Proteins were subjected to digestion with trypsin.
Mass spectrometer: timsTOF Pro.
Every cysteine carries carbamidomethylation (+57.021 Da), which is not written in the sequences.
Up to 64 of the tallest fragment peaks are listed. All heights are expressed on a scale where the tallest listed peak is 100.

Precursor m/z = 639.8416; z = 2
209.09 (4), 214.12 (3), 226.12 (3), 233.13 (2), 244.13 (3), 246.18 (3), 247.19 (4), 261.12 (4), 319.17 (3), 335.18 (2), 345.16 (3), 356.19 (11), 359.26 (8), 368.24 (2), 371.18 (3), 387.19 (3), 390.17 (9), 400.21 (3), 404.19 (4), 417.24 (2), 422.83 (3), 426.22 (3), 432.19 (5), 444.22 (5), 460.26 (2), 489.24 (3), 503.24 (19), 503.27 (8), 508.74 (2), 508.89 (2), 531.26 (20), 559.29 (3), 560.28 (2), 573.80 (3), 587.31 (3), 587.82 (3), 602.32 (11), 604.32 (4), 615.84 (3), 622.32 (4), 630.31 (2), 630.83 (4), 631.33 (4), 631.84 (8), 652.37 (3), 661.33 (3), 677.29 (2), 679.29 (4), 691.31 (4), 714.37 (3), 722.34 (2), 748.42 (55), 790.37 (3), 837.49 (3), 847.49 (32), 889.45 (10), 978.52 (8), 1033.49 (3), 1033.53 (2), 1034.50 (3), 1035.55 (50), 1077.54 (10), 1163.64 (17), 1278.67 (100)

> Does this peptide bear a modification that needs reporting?
No reportable modification.

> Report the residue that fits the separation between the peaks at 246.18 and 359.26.
Subtraction gives 113.08, which matches the residue mass of leucine or isoleucine (L/I) (113.08).

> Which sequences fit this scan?
DKGMVPYEIVK, high, 99%

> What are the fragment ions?
b(2)-H2O = 226.12, internal-PY-CO = 233.13, b(2) = 244.13, y(2) = 246.18, internal-PY = 261.12, y(3) = 359.26, b(7)-H2O^2 = 387.19, a(4) = 404.19, b(4) = 432.19, a(5) = 503.27, b(9)-NH3^2 = 508.74, b(5) = 531.26, prec-H2O^2 = 630.83, prec-NH3^2 = 631.33, y(6) = 748.42, y(7) = 847.49, y(8) = 978.52, b(9) = 1033.49, y(9) = 1035.55, y(10) = 1163.64, prec = 1278.67